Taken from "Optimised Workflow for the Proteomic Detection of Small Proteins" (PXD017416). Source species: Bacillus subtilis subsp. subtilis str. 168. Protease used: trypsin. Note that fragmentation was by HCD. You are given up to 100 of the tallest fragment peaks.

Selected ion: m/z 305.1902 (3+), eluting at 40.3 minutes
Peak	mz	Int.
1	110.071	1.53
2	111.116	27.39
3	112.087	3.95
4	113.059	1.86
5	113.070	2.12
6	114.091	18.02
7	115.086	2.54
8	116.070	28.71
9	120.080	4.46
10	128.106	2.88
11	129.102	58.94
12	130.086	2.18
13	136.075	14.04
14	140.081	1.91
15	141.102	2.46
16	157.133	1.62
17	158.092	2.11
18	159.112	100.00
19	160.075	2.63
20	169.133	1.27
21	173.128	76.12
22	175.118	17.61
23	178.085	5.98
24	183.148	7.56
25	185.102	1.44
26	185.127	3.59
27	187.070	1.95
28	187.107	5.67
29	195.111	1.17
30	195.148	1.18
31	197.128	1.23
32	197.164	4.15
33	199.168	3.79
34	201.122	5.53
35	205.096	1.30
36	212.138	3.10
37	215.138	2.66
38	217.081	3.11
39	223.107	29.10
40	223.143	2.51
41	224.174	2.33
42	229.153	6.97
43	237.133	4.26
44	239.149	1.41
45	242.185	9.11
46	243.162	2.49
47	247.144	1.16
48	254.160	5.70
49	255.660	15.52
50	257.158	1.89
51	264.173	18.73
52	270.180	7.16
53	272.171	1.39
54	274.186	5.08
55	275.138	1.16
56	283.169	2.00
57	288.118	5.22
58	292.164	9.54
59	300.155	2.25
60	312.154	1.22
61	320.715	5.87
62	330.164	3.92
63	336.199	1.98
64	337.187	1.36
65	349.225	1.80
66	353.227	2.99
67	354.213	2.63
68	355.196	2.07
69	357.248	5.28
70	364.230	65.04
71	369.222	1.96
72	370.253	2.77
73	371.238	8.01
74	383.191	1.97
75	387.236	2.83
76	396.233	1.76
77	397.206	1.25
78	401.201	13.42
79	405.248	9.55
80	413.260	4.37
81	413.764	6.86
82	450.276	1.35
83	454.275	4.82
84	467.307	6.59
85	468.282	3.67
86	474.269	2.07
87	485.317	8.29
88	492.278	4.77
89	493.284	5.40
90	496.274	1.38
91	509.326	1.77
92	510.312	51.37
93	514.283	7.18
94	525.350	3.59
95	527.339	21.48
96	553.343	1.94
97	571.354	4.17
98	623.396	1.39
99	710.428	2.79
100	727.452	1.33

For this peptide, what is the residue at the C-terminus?
Arginine, i.e. R.

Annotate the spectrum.
- y1+, 175.118
- y2+, 274.186
- y4+, 527.339
- y4++, 264.173
- y5++, 320.715
- y6+, 727.452
- y6++, 364.230
- y7++, 413.764
- b2+, 187.107
- y1-NH3+, 158.092
- y2-NH3+, 257.158
- y3-NH3+, 413.260
- y4-H2O+, 509.326
- y4-NH3+, 510.312
- y4-NH3++, 255.660
- y5-NH3+, 623.396
- y6-NH3+, 710.428
- y7-NH3++, 405.248
- a2+, 159.112
- int. PRV, 353.227
- int. SLPR, 454.275
- imm R-NH3, 112.087

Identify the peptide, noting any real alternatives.
SVSLPRVR (confidence 99%)

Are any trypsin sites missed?
1 in total, after R6.

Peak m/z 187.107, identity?
The peak at m/z 187.107 is b2+: the first 2 residues (SV), charge 1+.

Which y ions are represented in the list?
y1, y2, y4, y5, y6 and y7.

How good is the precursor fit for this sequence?
Calc. m/z 305.1908, error -1.9 ppm.